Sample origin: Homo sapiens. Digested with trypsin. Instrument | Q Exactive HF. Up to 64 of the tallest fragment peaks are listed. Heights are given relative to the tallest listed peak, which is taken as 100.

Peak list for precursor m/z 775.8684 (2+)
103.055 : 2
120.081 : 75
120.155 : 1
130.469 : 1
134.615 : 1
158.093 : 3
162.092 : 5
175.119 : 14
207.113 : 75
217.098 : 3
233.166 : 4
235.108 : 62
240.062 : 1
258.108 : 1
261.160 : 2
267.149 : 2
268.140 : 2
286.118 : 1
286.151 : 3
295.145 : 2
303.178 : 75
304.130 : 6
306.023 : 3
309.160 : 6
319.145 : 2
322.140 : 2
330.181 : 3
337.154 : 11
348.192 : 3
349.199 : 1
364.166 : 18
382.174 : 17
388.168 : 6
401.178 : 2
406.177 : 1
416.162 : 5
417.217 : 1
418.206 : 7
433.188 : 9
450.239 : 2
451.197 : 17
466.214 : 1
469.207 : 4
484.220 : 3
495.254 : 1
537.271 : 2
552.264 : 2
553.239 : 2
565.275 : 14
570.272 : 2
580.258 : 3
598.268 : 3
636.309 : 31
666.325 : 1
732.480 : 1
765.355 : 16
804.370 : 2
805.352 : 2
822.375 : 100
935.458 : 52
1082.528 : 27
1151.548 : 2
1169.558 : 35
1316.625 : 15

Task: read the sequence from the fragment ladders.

At charge 2+, a precursor m/z of 775.8684 gives a neutral mass of 1549.722 Da.

y series read C-terminus first; origin at water plus a proton (19.018):
y1 175.119: +156.101 = R
y? 303.178: +128.059 = a mass that would fit Q, or A + G
y? 418.206: +115.028 = D
y? 565.275: +147.069 = F
y? 636.309: +71.034 = A
y? 765.355: +129.046 = E
y? 822.375: +57.020 = G
y? 935.458: +113.083 = L/I
y? 1082.528: +147.070 = F
y? 1169.558: +87.030 = S
y? 1316.625: +147.067 = F
From the final y ion to the whole peptide (MH+): 234.10 = a mass that would fit A + Y, or F + S, or H + P

Series: b; read from: N-terminus; start: a proton (1.007):
b2 235.108: +234.101 = a mass that would fit A + Y, or F + S, or H + P
b3 382.174: +147.066 = F
b4 469.207: +87.033 = S

From these steps alone: <gap 234.101>FSFLGEAFD<gap 128.059>R. L stands for leucine or isoleucine, which have the same mass.

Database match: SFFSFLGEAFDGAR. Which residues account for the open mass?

234.101: SF, 234.100 by calculation
128.059: GA, 128.059 by calculation
The peptide's calculated mass is 1549.720 Da.

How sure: 99%
Marked peaks:
| m/z | ion |
|---|---|
| 175.119 | y1 |
| 303.178 | y3 |
| 418.206 | y4 |
| 565.275 | y5 |
| 636.309 | y6 |
| 765.355 | y7 |
| 822.375 | y8 |
| 935.458 | y9 |
| 1082.528 | y10 |
| 1169.558 | y11 |
| 1316.625 | y12 |
| 235.108 | b2 |
| 382.174 | b3 |
| 469.207 | b4 |
| 158.093 | y1-NH3 |
| 286.151 | y3-NH3 |
| 401.178 | y4-NH3 |
| 804.370 | y8-H2O |
| 805.352 | y8-NH3 |
| 1151.548 | y11-H2O |
| 217.098 | b2-H2O |
| 364.166 | b3-H2O |
| 451.197 | b4-H2O |
| 598.268 | b5-H2O |
| 207.113 | a2 |
| 233.166 | internal FL-CO |
| 258.108 | internal GEA |
| 261.160 | internal FL |
| 267.149 | internal FF-CO |
| 295.145 | internal FF |
| 330.181 | internal SFL-H2O |
| 348.192 | internal SFL |
| 120.081 | F immonium |